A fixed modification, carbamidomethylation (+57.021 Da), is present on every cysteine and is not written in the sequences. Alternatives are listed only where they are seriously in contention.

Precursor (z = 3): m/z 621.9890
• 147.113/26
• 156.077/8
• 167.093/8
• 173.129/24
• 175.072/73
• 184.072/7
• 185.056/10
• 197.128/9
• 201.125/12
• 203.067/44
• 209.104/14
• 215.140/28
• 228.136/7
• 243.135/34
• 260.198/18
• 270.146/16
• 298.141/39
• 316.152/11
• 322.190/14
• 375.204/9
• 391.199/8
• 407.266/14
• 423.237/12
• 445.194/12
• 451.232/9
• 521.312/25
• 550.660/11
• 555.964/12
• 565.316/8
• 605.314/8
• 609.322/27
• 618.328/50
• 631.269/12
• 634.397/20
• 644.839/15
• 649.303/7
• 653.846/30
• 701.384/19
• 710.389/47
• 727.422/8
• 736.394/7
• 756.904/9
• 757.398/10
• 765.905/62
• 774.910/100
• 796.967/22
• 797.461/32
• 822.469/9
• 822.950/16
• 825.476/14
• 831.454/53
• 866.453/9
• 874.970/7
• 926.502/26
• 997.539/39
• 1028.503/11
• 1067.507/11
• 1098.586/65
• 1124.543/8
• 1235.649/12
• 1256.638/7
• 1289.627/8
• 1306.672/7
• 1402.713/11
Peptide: DSLEIAHTAEYLNFLK (0.99)
Monoisotopic mass: 1862.9414 Da
Precursor mass error: +2.0 ppm
Bonds covered: 15 of 15
Precursor neutral mass: 1862.945 Da
Order taken from the database: none
Fragment assignments: y1 = 147.113; internal-SL-CO = 173.129; a2 = 175.072; b2-H2O = 185.056; internal-SL = 201.125; b2 = 203.067; internal-AH = 209.104; internal-LE-CO = 215.140; internal-LN = 228.136; internal-LE = 243.135; y2 = 260.198; b3-H2O = 298.141; b3 = 316.152; internal-IAH = 322.190; internal-LNF = 375.204; internal-YLN = 391.199; y3 = 407.266; internal-IAHT = 423.237; b4 = 445.194; internal-EIAH = 451.232; y4 = 521.312; y10-H2O++ = 609.322; y10++ = 618.328; y5 = 634.397; y11-H2O++ = 644.839; y11++ = 653.846; y12-H2O++ = 701.384; y12++ = 710.389; y13-H2O++ = 765.905; y13++ = 774.910; y6 = 797.461; y14++ = 831.454; y15-NH3++ = 866.453; y15++ = 874.970; y7 = 926.502; y8 = 997.539; b10 = 1067.507; y9 = 1098.586; y10 = 1235.649; y11 = 1306.672

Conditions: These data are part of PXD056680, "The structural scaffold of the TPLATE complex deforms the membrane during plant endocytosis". Source species: Arabidopsis thaliana. Proteins were proteolysed with trypsin.